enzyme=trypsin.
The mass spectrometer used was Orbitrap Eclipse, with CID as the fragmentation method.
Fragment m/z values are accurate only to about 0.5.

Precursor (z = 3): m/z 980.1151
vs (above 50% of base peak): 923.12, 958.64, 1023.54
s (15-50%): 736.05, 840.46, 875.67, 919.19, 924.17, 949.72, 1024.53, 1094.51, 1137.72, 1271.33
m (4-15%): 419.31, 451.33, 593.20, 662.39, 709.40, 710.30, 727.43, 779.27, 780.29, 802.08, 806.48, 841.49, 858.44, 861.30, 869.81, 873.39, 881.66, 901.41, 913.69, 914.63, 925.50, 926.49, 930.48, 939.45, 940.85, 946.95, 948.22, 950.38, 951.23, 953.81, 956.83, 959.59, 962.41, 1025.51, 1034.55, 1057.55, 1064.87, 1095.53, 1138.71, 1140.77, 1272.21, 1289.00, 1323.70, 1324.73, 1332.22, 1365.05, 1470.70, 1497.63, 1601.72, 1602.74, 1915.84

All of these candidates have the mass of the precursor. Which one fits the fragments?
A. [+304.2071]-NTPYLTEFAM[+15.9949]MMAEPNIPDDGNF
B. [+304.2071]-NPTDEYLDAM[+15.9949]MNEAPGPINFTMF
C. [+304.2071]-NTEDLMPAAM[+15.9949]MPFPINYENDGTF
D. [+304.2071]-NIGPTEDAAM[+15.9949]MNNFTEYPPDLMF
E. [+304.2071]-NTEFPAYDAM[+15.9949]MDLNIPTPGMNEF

The answer is B. Looking at matched b and y ions, we get 2 for A, 11 for B, 2 for C, 1 for D and 1 for E.

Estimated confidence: 90%
Next best: [+304.2071]-NPTDEYLDAMM[+15.9949]NEAPGPINFTMF (prob. 5%)
Explained peaks, assuming the first: {"419.31": "b1", "662.39": "b9²⁺", "736.05": "b10²⁺", "858.44": "b12²⁺", "923.12": "b13²⁺", "949.72": "b14-H2O²⁺", "958.64": "b14²⁺", "1023.54": "y9", "1094.51": "y10", "1095.53": "y10 13C", "1137.72": "b7", "1138.71": "b7 13C", "1140.77": "b18²⁺", "1271.33": "b20²⁺", "1323.70": "b9", "1324.73": "b9 13C", "1470.70": "b10", "1601.72": "b11", "1602.74": "b11 13C", "1915.84": "b14"}